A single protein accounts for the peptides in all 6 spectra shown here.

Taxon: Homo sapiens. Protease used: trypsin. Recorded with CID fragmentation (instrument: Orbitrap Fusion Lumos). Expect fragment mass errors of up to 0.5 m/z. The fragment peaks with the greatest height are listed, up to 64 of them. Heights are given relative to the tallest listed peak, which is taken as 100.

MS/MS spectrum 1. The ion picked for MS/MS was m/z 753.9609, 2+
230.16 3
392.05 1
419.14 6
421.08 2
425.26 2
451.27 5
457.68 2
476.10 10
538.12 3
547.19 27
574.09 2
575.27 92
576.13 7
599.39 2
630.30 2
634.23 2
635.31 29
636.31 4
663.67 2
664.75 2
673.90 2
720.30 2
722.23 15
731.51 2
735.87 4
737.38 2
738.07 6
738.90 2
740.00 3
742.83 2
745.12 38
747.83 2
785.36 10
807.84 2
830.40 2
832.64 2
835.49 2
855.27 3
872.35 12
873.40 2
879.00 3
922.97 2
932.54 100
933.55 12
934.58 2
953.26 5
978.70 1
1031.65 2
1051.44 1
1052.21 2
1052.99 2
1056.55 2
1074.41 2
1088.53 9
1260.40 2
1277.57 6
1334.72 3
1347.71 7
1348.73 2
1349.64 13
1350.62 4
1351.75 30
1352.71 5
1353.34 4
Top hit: (+304.21)-NGVPLSPSK(+304.21), probability 99%
Peaks accounted for: y(1) 451.27, y(2) 538.12, y(3) 635.31, y(4) 722.23, y(6) 932.54, y(8) 1088.53, b(1) 419.14, b(2) 476.10, b(3) 575.27, b(5) 785.36, b(6) 872.35, b(6)-NH3 855.27, a(3) 547.19, parent-H2O 2+ 745.12, b(3) iso1 576.13, y(3) iso1 636.31, b(6) iso1 873.40, y(6) iso1 933.55

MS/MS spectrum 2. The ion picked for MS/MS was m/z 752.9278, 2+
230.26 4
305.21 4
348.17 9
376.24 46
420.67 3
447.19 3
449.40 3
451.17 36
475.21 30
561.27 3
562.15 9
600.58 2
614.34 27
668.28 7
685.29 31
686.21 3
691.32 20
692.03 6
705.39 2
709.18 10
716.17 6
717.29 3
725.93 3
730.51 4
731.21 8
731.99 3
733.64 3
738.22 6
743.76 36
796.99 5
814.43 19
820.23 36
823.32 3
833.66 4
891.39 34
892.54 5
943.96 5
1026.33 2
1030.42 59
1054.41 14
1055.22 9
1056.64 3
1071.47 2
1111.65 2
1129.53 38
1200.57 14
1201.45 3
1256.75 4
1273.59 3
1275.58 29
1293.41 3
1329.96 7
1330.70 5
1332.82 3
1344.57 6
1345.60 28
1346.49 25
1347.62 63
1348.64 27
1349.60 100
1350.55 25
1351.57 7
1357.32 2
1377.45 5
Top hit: (+304.21)-AVSEEAYK(+304.21), probability 99%
Peaks accounted for: y(1) 451.17, y(2) 614.34, y(3) 685.29, y(4) 814.43, y(6) 1030.42, y(7) 1129.53, b(1) 376.24, b(2) 475.21, b(3) 562.15, b(4) 691.32, b(5) 820.23, b(6) 891.39, b(7) 1054.41, y(3)-NH3 668.28, a(1) 348.17, a(2) 447.19, parent-H2O 2+ 743.76, y(3) iso1 686.21, b(6) iso1 892.54, b(7) iso1 1055.22

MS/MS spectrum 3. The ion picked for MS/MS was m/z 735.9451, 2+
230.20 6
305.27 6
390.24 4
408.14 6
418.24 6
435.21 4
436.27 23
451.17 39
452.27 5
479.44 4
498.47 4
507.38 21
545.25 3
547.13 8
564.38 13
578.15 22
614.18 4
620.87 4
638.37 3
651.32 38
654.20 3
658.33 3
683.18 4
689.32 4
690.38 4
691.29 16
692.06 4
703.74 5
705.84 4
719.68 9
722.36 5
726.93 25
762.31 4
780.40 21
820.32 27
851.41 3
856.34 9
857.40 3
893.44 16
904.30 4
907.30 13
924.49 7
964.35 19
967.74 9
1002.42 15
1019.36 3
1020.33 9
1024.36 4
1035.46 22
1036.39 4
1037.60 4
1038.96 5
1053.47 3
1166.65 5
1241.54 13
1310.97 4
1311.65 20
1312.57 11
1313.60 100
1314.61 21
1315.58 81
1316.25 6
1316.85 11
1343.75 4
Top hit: (+304.21)-MAALESLK(+304.21), probability 99%
Peaks accounted for: y(1) 451.17, y(2) 564.38, y(3) 651.32, y(4) 780.40, y(5) 893.44, y(6) 964.35, y(7) 1035.46, b(1) 436.27, b(2) 507.38, b(3) 578.15, b(4) 691.29, b(5) 820.32, b(6) 907.30, b(7) 1020.33, y(4)-H2O 762.31, b(7)-H2O 1002.42, a(1) 408.14, parent-H2O 2+ 726.93, y(1) iso1 452.27, y(7) iso1 1036.39

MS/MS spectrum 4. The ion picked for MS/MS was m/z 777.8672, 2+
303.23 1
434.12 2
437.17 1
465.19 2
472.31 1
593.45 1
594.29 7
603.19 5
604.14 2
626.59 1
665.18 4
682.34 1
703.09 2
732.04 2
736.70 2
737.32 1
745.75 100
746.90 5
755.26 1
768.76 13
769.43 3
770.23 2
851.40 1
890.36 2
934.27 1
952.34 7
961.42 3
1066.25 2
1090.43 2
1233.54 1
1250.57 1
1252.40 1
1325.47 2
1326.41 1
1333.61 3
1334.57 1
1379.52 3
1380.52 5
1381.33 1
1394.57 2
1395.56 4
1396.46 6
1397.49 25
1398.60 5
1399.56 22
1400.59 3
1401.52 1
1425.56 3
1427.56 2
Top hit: (+304.21)-C(+57.02)EAGTENWQR, probability 99%
Peaks accounted for: y(4) 603.19, y(7) 890.36, y(8) 961.42, y(9) 1090.43, b(2) 594.29, b(3) 665.18, b(6) 952.34, b(7) 1066.25, b(9) 1380.52, parent-H2O 2+ 768.76, y(4) iso1 604.14, b(9) iso1 1381.33

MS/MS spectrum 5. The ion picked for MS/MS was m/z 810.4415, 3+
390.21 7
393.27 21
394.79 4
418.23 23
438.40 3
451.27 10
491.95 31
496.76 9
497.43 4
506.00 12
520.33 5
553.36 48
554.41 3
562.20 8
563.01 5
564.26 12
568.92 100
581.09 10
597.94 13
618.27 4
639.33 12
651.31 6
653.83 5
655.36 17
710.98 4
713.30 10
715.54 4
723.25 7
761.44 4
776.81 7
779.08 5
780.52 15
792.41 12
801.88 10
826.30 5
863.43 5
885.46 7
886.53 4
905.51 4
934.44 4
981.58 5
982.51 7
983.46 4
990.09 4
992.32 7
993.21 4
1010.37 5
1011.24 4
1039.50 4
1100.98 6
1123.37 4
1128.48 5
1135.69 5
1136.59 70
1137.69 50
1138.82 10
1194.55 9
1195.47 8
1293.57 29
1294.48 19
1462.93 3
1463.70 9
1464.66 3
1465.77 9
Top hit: (+304.21)-C(+57.02)EEWTIAVPGPPHSLK(+304.21), probability 99%
Peaks accounted for: y(1) 451.27, y(2) 564.26, y(3) 651.31, y(4) 2+ 394.79, y(5) 885.46, y(6) 982.51, y(6) 2+ 491.95, y(7) 1039.50, y(7) 2+ 520.33, y(8) 1136.59, y(8) 2+ 568.92, y(9) 2+ 618.27, y(10) 2+ 653.83, b(3) 723.25, b(5) 1010.37, b(6) 1123.37, b(6) 2+ 562.20, b(7) 1194.55, b(7) 2+ 597.94, b(8) 1293.57, b(15) 2+ 990.09, b(5)-H2O 992.32, y(5) iso1 886.53, y(6) iso1 983.46, b(5)-H2O iso1 993.21, b(5) iso1 1011.24, y(8) iso1 1137.69, b(7) iso1 1195.47, b(8) iso1 1294.48

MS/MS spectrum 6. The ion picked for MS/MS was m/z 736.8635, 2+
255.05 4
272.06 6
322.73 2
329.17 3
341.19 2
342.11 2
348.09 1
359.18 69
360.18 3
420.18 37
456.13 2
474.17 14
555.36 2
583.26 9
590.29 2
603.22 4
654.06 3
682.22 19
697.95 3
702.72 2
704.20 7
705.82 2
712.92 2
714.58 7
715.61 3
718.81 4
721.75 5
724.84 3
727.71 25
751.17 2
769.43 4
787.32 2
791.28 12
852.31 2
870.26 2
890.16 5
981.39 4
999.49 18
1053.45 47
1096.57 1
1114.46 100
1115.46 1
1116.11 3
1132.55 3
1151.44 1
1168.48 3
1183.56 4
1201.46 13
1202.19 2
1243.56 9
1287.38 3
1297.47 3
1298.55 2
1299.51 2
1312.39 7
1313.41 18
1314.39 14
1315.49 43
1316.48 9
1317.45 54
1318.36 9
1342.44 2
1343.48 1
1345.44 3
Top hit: (+304.21)-DYVSTEDSPR, probability 99%
Peaks accounted for: y(2) 272.06, y(3) 359.18, y(4) 474.17, y(5) 603.22, y(6) 704.20, y(7) 791.28, y(9) 1053.45, b(1) 420.18, b(2) 583.26, b(3) 682.22, b(4) 769.43, b(5) 870.26, b(6) 999.49, b(7) 1114.46, b(8) 1201.46, b(9) 1298.55, y(2)-NH3 255.05, y(3)-NH3 342.11, y(4)-H2O 456.13, b(5)-H2O 852.31, b(6)-H2O 981.39, b(8)-H2O 1183.56, a(2) 555.36, parent-H2O 2+ 727.71, y(3) iso1 360.18, b(7) iso1 1115.46

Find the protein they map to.
Myomesin-1 (MYOM1, P52179).